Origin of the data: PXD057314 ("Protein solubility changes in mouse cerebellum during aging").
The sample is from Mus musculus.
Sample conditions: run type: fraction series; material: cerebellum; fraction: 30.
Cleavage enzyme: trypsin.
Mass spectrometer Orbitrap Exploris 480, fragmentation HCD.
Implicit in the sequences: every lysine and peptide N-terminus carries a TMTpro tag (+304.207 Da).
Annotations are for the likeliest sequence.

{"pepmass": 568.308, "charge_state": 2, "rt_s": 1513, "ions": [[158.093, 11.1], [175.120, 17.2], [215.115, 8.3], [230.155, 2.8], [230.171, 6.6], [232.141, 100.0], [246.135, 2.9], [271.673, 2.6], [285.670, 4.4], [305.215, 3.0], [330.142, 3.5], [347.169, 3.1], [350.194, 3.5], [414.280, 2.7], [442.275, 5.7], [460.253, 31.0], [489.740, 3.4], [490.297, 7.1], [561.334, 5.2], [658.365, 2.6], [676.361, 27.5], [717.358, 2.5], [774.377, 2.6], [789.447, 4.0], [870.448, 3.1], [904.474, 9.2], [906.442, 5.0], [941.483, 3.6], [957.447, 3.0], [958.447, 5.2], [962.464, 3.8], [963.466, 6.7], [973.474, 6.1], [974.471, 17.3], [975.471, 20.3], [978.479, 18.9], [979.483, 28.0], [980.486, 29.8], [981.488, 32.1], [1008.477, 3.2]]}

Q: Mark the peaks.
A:
mz,ion
175.120,y1
232.141,y2
347.169,y3
460.253,y4
717.358,y7
774.377,y8
490.297,b3
561.334,b4
676.361,b5
789.447,b6
904.474,b7
158.093,y1-NH3
215.115,y2-NH3
330.142,y3-NH3
305.215,whole tag

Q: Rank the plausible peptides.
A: GGAADLDGR
Probability: 0.99
Could also be: none